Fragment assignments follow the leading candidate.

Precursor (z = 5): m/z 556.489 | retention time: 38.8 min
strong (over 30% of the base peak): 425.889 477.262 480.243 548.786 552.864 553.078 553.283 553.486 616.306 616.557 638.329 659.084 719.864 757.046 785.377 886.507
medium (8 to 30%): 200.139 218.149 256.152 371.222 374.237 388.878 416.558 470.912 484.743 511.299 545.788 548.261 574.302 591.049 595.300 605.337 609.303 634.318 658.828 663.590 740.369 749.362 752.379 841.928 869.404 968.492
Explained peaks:
m/z 200.139: y2-18
m/z 218.149: y2
m/z 256.152: y5^2
m/z 371.222: b6^2
m/z 374.237: y4
m/z 425.889: b11^3
m/z 477.262: b8^2
m/z 480.243: b12^3
m/z 484.743: y9^2
m/z 511.299: y5
m/z 545.788: b9^2
m/z 548.786: y10^2
m/z 553.078: prec-17^5
m/z 553.283: prec-17^5 13C
m/z 553.486: prec-17^5 13C2
m/z 574.302: b10^2
m/z 605.337: y11^2
m/z 609.303: y16^3
m/z 638.329: b11^2
m/z 719.864: b12^2
m/z 740.369: y7
m/z 752.379: y13^2
m/z 785.377: b13^2
m/z 841.928: b14^2
m/z 869.404: y8
m/z 968.492: y9
Proposed sequence: IRDSLRPDHGQYMIKVENDHGVAK
Reliability: 99%
PTMs: none
Elemental formula: C119H192N38O37S
Calculated mass: 2777.4031 Da
Cleavages seen: 14 of 23
From protein: Titin (Ttn, A2ASS6)
Position in protein: 16557-16580

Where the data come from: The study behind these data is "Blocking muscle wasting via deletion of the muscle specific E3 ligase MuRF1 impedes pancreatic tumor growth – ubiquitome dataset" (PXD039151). Biological source: Mus musculus. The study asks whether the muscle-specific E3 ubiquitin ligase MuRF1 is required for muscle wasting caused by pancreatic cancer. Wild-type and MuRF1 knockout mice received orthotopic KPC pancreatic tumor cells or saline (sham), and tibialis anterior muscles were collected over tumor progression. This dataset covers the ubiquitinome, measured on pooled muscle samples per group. Sample details: material: tibialis anterior muscle (pooled); extract: diGly (K-ε-GG) ubiquitin remnant peptide enrichment. Enzyme used for proteolysis: trypsin. Recorded with HCD fragmentation (instrument: Orbitrap Fusion Lumos).